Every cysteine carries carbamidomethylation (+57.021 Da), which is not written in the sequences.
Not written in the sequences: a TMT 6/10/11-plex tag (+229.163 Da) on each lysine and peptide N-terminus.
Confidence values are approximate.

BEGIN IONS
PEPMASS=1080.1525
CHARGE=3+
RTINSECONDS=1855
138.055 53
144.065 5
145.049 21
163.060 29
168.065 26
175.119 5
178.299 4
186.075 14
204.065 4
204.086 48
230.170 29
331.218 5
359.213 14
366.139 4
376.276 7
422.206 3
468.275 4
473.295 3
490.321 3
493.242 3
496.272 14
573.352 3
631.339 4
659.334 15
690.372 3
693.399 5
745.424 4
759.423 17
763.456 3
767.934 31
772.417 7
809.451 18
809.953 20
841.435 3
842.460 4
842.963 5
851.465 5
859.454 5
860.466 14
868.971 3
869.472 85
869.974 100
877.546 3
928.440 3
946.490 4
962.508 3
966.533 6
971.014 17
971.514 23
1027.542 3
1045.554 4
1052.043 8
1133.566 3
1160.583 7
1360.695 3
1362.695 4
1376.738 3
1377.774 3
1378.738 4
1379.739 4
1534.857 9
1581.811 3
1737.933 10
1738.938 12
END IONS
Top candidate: EHYLSSVN[+1702.5813]K picked at isotope +1 (90%)
Modified residues: an N-glycan of composition HexNAc2Hex8 on N8 | Molecular formula: C127[13C]8H219N17[15N]2O70 | Theoretical neutral mass: 3236.4370 Da | Intensity explained: 72% | Backbone bonds with an ion: 8 of 8 | Measured neutral mass: 3237.436 Da (M+1 peak) | Residues whose order the peaks leave open: none
Fragment ions: HexNAc fragment = 138.055, HexNAc fragment = 144.065, HexNAc-2H2O = 168.065, HexNAc-H2O = 186.075, HexNAc = 204.086, whole tag = 230.170, a1+ = 331.218, b1+ = 359.213, HexHexNAc = 366.139, y1+ = 376.276, a2+ = 468.275, y2-NH3+ = 473.295, y2+ = 490.321, b2+ = 496.272, a3+ = 631.339, b3+ = 659.334, y5+ = 763.456, Y0++ = 767.934, b4+ = 772.417, b5-H2O+ = 841.435, b5+ = 859.454, Y1++ = 869.472, Y1++ iso1 = 869.974, b6+ = 946.490, Y2++ = 971.014, Y2++ iso1 = 971.514, b7-H2O+ = 1027.542, b7+ = 1045.554, Y3++ = 1052.043, Y0+ = 1534.857, Y1+ = 1737.933, Y1+ iso1 = 1738.938

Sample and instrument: Species listed for the study: Homo sapiens and Mus musculus. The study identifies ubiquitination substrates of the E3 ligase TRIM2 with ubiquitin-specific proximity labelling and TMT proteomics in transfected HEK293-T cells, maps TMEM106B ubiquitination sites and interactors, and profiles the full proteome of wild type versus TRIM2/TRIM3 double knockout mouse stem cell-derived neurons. Recorded for this sample: method: TMT isobaric labelling, high pH reversed-phase fractionation, nanoLC-MS/MS DDA; fraction: fraction 11. Cleaved with trypsin. Fragmentation = HCD.